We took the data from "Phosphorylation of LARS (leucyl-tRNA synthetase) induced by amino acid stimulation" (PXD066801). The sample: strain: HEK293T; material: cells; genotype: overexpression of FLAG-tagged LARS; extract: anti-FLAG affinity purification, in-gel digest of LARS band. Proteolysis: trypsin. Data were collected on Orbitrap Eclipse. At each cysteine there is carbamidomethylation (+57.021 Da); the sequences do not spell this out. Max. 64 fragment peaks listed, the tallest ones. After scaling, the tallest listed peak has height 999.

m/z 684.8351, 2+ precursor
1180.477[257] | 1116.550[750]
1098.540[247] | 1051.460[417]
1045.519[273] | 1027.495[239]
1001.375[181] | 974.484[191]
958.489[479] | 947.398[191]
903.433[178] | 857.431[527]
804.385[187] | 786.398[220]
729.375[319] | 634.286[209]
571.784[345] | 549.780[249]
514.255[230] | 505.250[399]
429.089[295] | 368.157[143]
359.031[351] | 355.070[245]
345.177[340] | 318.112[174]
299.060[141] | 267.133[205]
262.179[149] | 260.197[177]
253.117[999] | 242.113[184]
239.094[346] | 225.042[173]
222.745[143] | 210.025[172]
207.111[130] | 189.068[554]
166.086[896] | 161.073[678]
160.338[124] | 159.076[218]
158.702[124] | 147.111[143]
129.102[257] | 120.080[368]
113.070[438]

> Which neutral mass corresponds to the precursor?
Multiplying (m/z − 1.00728) by 2 gives a neutral mass of 1367.656 Da.

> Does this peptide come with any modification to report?
None.

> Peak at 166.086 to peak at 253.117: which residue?
The separation is 87.031, consistent with serine (S) at residue mass 87.032.

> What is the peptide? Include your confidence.
KTDPSSLGATSASF, near certain

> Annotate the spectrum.
y2+ at 253.117, y1+ at 166.086, b12+ at 1116.550, b9+ at 857.431, b10+ at 958.489, immonium F at 120.080, b3+ at 345.177, b7+ at 729.375, b11+ at 1045.519, b12-H2O+ at 1098.540, b11-H2O+ at 1027.495, b11-H2O++ at 514.255, b8+ at 786.398, int. SA at 159.076

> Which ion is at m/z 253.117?
m/z 253.117 is due to y2+, that is, the last 2 residues (SF), charge 1+.